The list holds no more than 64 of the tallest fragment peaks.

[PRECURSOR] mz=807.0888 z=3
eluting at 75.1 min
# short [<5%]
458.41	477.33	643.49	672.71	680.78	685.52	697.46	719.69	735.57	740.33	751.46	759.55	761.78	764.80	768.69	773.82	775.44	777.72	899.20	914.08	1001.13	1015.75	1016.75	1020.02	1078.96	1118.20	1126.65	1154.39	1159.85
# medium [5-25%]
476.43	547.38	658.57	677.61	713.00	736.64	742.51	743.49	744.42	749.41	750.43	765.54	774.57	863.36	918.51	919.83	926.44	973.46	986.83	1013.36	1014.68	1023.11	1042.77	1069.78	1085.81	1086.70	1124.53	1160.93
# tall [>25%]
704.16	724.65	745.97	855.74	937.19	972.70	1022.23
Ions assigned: {"476.43": "b4+", "477.33": "b4+ isotope", "547.38": "b5+", "643.49": "y6+", "704.16": "y12++", "724.65": "y19+++", "742.51": "b13-H2O++", "855.74": "y15++", "918.51": "y8+", "937.19": "y16++", "972.70": "y17++", "1013.36": "b9+ or y18-H2O++", "1022.23": "y18++"}
Call: TFKVAYSTDGRQFQFIQVAGR
Confidence in the match: 0.99
PTMs: none; Matched intensity: 57%; Cleavages seen: 8 of 20; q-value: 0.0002; Source protein: Lactadherin (MFGE8, Q95114); Location: 196-216; Neutral mass: 2418.245 Da; Residues the ladder does not order: T1-F2, S7-D9, G10-F13, Q14-F15, I16-R21

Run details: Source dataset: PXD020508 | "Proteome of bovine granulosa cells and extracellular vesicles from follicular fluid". Biological source: Bos taurus. Ultracentrifugation-isolated follicular fluid EVs and granulosa cells; 80 µg protein SDS-PAGE into 10 slices, DTT/iodoacetamide, in-gel trypsin digestion; nanoLC C18 (50 cm), LTQ Orbitrap Velos, positive DDA top-20 CID. The sample: material: follicular fluid extracellular vesicles; setting: small antral follicles 3-6 mm; extract: SDS-PAGE 10 bands, in-gel trypsin digest. Peptides were produced with trypsin as the protease. Instrument: LTQ Orbitrap Velos. MS2 resolution: low (0.5 m/z tolerance).